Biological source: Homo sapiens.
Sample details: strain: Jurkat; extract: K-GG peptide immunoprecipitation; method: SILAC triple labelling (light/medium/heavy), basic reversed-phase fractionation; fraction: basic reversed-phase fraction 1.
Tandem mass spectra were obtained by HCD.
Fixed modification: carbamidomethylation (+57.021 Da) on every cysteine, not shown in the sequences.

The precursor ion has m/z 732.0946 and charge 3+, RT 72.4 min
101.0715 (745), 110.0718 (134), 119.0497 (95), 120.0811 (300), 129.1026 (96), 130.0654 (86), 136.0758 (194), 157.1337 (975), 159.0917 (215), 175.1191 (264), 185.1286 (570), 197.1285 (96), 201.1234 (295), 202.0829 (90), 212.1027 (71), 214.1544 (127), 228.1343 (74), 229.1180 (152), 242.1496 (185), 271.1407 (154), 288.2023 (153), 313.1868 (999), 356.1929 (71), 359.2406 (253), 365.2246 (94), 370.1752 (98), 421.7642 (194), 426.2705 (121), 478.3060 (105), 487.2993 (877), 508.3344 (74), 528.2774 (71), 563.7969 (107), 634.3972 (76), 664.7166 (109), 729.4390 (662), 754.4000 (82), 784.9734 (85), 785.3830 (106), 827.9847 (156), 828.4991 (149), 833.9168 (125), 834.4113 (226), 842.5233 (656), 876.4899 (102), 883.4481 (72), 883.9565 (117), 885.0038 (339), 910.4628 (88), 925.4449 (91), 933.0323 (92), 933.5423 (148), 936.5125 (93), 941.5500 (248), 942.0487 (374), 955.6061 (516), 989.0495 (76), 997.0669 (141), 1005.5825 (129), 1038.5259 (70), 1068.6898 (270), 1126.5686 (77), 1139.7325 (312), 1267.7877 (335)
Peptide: AIQLNSNSVQALLLKGAALRN 99%
Mods: none | Molecular formula: C95H168N30O29 | Explained intensity: 64% | Source protein: Anaphase-promoting complex subunit 7 (ANAPC7, Q9UJX3) | Protein positions: 331-351 | Precursor neutral mass: 2193.262 Da | Residues whose order the peaks leave open: A1-I2, S6-V9, K15-N21
Ions assigned: 729.44 y7 | 365.22 y7^2+ | 842.52 y8 | 421.76 y8^2+ | 955.61 y9 | 478.31 y9^2+ | 1068.69 y10 | 1139.73 y11 | 1267.79 y12 | 634.40 y12^2+ | 827.98 y16^2+ | 885.00 y17^2+ | 941.55 y18^2+ | 1005.58 y19^2+ | 185.13 b2 | 313.19 b3 | 426.27 b4 | 876.49 y17-NH3^2+ | 933.03 y18-NH3^2+ | 997.07 y19-NH3^2+ | 910.46 b9-NH3 | 1038.53 b10-NH3 | 157.13 a2 | 202.08 internal NS | 214.15 internal IQ-CO | 228.13 internal LN | 242.15 internal IQ | 356.19 internal QLN | 101.07 imm. Q | 933.54 y18-NH3^2+ isotope | 942.05 y18^2+ isotope